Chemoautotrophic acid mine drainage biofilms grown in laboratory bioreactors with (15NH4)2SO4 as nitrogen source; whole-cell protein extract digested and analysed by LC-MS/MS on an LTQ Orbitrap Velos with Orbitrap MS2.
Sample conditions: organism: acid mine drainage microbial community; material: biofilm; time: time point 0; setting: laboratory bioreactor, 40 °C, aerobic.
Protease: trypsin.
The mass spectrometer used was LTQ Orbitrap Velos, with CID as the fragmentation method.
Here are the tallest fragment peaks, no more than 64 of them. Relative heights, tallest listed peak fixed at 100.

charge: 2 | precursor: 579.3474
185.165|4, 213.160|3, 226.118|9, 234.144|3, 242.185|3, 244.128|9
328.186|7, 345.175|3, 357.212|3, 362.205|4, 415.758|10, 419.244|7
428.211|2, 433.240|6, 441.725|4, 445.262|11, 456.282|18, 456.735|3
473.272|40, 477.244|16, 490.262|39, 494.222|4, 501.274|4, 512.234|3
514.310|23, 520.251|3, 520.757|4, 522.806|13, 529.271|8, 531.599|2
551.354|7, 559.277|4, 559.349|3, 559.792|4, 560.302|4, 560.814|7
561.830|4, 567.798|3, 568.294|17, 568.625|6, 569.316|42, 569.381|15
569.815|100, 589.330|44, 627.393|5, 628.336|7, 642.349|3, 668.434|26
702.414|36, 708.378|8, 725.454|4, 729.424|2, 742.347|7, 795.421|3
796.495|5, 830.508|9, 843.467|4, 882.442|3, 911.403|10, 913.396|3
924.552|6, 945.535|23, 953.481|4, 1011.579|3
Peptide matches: {"IVDKIVGAQSK": "secure"}
PTMs: none
Formula: C51H92N14O16
Residues the ladder does not order: none
Peak identities: y2 234.144; y3 362.205; y4 433.240; y5 490.262; y6 589.330; y7 702.414; y8 830.508; y8^2+ 415.758; y9 945.535; y9^2+ 473.272; y10^2+ 522.806; b2 213.160; b3 328.186; b4 456.282; b6 668.434; b7 725.454; b8 796.495; b9 924.552; b10 1011.579; y3-NH3 345.175; b5-H2O 551.354; a2 185.165; int. KI 242.185; int. DK 244.128; int. DKI 357.212